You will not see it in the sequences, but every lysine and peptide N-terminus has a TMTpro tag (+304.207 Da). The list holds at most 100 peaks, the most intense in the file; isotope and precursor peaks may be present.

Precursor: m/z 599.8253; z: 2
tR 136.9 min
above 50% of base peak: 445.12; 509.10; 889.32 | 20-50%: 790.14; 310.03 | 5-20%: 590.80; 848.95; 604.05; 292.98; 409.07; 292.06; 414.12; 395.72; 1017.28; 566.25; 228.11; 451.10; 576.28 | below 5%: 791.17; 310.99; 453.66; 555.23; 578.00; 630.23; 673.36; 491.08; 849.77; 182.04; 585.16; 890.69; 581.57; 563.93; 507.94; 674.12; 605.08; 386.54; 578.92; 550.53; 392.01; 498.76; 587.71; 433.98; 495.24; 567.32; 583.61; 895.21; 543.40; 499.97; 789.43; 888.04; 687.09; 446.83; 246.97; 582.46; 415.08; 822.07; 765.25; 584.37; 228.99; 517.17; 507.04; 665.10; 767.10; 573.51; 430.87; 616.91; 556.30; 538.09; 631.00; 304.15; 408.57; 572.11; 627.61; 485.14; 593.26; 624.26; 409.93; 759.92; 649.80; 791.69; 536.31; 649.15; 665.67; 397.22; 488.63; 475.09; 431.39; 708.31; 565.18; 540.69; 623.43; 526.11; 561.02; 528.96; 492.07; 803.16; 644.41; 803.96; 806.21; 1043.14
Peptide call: EGIWVQY (confidence 99%)
Monoisotopic mass: 1197.6355 Da | Bonds covered: 5 of 6 | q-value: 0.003 | Protein match: Gp19.3 (19.3, B6V2R4) | Protein positions: 41-47 | Specificity: one end was not made by the enzyme | Order not fixed by the main ion series: E1-G2
Identified fragments: 182.04 y1 | 310.03 y2 | 409.07 y3 | 491.08 b2 | 604.05 b3 | 790.14 b4 | 889.32 b5 | 1017.28 b6 | 292.06 y2-H2O | 292.98 y2-NH3 | 578.00 y4-NH3 | 576.28 a3 | 590.80 precursor-H2O^2 | 409.93 y3 13C | 492.07 b2 13C | 605.08 b3 13C | 791.17 b4 13C

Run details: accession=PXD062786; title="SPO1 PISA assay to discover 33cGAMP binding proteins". The sample derives from Bacillus phage SPO1. Sample conditions: material: phage-infected cell lysate; extract: soluble protein after heat treatment (PISA); multiplexed conditions: buffer control, 3′3′-cGAMP 200 µM, 3′3′-cGG 200 µM; heat gradient 48–58 °C. Digestion of the proteins employed trypsin. Note that the data were acquired on Orbitrap Eclipse with CID fragmentation. Fragments were measured at unit resolution, so match them within 0.5 m/z.